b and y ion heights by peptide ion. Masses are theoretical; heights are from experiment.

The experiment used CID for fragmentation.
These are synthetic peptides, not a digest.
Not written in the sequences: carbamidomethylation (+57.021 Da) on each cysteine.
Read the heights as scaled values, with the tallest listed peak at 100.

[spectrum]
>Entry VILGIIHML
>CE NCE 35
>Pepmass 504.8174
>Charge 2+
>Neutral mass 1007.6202
       m/z      Abund assignment
   213.160         37         b2
   257.146          1       y4^2
   263.142          4         y2
   313.688          1       y5^2
   326.244         11         b3
   342.199          1       y6^2
   383.265         10         b4
   398.741         20       y7^2
   400.201          8         y3
   439.270         17       b8^2
   455.283          3       y8^2
   496.349         28         b5
   513.285         21         y4
   609.433          5         b6
   626.369          7         y5
   683.391         35         y6
   746.492          6         b7
   796.475        100         y7
   877.533          6         b8
   909.559          2         y8

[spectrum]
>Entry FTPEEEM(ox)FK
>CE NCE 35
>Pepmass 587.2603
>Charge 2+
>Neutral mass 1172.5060
       m/z      Abund assignment
   249.123          5         b2
   294.181          1         y2
   346.176          1         b3
   350.155          1       y5^2
   441.217          1         y3
   463.202        100       y7^2
   475.219          1         b4
   513.726          1       y8^2
   570.259          1         y4
   604.261          1         b5
   699.302          1         y5
   733.304          1         b6
   828.344          1         y6
   880.339          1         b7
   925.397         21         y7
  1026.445          1         y8
  1027.408          1         b8

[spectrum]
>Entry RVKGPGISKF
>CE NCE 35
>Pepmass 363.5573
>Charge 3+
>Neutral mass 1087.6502
       m/z      Abund assignment
   128.592          1       b2^2
   166.086         26         y1
   192.640          1       b3^2
   221.150          2       b4^2
   247.652          1       y4^2
   256.177          5         b2
   269.677          5       b5^2
   276.163          1       y5^2
   294.181          1         y2
   298.187          2       b6^2
   324.689         17       y6^2
   353.200          5       y7^2
   354.729          4       b7^2
   381.213          5         y3
   384.272         34         b3
   398.245         10       b8^2
   417.248          1       y8^2
   441.293          8         b4
   462.293        100       b9^2
   466.782          1       y9^2
   494.297          2         y4
   538.346          1         b5
   551.319          9         y5
   595.367          1         b6
   648.372          1         y6
   705.393          1         y7
   708.452          7         b7
   795.484          2         b8
   833.488          1         y8

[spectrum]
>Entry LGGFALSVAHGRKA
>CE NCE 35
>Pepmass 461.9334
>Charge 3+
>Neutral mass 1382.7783
       m/z      Abund assignment
   171.113          5         b2
   216.140          1       y4^2
   228.134          2         b3
   284.669          1       y5^2
   320.188          1       y6^2
   374.251          1         y3
   375.203          2         b4
   413.238          5       y8^2
   431.272          1         y4
   446.240         13         b5
   469.780          8       y9^2
   477.264          1      b10^2
   505.299         22      y10^2
   505.775         12      b11^2
   559.324          1         b6
   568.331          1         y5
   578.833         11      y11^2
   607.344         82      y12^2
   635.854        100      y13^2
   639.369          2         y6
   738.437          1         y7
   745.424          1         b8
   816.461          1         b9
   825.469          5         y8

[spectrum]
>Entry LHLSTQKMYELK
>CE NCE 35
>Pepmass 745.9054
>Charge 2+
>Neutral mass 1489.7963
       m/z      Abund assignment
   251.150         46         b2
   260.197         14         y2
   364.234         38         b3
   389.239          4         y3
   404.737          1       b7^2
   406.223          1       y6^2
   451.266          5         b4
   470.252          2       y7^2
   470.258          2       b8^2
   520.776          1       y8^2
   551.789          2       b9^2
   552.303         17         y4
   552.314         17         b5
   564.292          3       y9^2
   616.311         15      b10^2
   620.834         28      y10^2
   672.853         21      b11^2
   680.373         22         b6
   683.343         18         y5
   689.363         70      y11^2
   808.468          8         b7
   811.438         12         y6
   939.497         16         y7
   939.508         16         b8
  1040.544         21         y8
  1102.571         12         b9
  1127.577         81         y9
  1231.614         42        b10
  1240.661        100        y10
  1344.698         18        b11
  1377.719          1        y11